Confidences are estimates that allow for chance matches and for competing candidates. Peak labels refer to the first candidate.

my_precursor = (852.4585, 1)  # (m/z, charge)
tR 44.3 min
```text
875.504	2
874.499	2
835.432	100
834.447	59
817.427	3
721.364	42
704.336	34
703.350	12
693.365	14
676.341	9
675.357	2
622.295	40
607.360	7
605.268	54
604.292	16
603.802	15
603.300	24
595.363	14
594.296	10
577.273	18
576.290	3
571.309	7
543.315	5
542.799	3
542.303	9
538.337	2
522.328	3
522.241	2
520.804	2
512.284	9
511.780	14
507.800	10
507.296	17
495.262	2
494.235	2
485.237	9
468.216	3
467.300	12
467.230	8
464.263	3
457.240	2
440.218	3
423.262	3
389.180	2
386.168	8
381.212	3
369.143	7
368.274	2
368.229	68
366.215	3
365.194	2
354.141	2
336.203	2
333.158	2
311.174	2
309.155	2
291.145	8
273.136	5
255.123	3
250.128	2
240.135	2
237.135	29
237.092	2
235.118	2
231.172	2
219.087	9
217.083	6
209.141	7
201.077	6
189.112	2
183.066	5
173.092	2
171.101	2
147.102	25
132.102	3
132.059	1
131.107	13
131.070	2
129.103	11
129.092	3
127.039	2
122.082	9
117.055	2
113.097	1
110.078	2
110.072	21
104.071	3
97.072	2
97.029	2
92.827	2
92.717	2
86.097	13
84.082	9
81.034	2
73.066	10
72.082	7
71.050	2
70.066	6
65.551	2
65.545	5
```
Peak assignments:
y1 +L: 132.102
y2 +V: 231.172
y3 +H: 368.229
y4 +V: 467.300
y5 +A: 538.337
y6 +G: 595.363
b4: 386.168
b5 +V: 485.237
b6 +H: 622.295
b7 +V: 721.364
b4-NH3: 369.143
b5-H2O: 467.230
b5-NH3: 468.216
b6-H2O: 604.292
b6-NH3: 605.268
b7-H2O: 703.350
b7-NH3: 704.336
a5: 457.240
a7: 693.365
precursor-H2O: 834.447
precursor-NH3: 835.432
internal-VH-CO: 209.141
internal-VH: 237.135
internal-VHV: 336.203
internal-GAVH: 365.194
immonium V: 72.082
immonium L/I: 86.097
immonium H: 110.072
Leading candidate: QEGAVHVL
Posterior probability: 0.80
Runners-up: QEQVHVL, probability 0.20

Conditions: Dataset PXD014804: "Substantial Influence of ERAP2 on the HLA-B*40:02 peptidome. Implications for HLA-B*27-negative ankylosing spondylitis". The sample was prepared from Homo sapiens. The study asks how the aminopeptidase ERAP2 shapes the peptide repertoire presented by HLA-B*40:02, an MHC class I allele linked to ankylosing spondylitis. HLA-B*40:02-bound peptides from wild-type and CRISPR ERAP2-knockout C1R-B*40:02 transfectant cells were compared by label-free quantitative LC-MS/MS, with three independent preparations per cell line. Sample conditions: strain: HMy2.C1R transfected with HLA-B*40:02; material: B lymphoblastoid cells; extract: HLA class I-bound peptides (W6/32 immunoaffinity, acid elution). Protease digestion: not performed. Setup: Q Exactive, HCD.